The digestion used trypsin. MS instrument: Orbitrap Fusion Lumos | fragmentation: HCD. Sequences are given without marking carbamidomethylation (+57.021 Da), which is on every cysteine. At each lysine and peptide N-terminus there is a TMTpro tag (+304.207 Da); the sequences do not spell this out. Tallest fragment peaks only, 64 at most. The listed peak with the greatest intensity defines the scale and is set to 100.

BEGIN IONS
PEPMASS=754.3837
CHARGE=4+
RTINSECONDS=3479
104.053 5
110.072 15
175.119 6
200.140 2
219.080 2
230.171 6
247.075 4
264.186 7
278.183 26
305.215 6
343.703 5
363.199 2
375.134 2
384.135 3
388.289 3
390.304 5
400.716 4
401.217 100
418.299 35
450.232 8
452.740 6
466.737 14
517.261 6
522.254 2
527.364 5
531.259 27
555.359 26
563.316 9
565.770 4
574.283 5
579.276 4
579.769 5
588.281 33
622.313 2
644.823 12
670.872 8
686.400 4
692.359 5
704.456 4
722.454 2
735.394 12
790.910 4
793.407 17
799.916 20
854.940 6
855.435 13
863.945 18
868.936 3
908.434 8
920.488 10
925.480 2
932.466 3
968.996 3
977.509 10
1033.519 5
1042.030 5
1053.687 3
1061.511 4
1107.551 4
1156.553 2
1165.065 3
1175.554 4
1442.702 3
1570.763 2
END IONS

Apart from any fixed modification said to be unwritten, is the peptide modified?
No modifications to list.

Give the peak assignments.
175.119 [y1], 363.199 [y3], 450.232 [y4], 563.316 [y5], 692.359 [y6], 793.407 [y7], 908.434 [y8], 670.872 [y9++], 735.394 [y10++], 799.916 [y11++], 863.945 [y12++], 920.488 [y13++], 977.509 [y14++], 1042.030 [y15++], 1107.551 [y16++], 1165.065 [y17++], 418.299 [b1], 555.359 [b2], 278.183 [b2++], 686.400 [b3], 343.703 [b3++], 401.217 [b4++], 932.466 [b5], 466.737 [b5++], 1061.511 [b6], 531.259 [b6++], 1175.554 [b7], 588.281 [b7++], 644.823 [b8++], 790.910 [y11-H2O++], 854.940 [y12-H2O++], 855.435 [y12-NH3++], 968.996 [y14-NH3++], 1033.519 [y15-NH3++], 1156.553 [y17-NH3++], 522.254 [b6-H2O++], 579.276 [b7-H2O++], 579.769 [b7-NH3++], 390.304 [a1], 527.364 [a2], 219.080 [int MD-CO], 247.075 [int MD], 375.134 [int MEN], 384.135 [int HMD], 104.053 [Imm-M], 110.072 [Imm-H], 305.215 [intact tag]

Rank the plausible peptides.
* LHMDMENLQEEKDTEISSTR [0.99]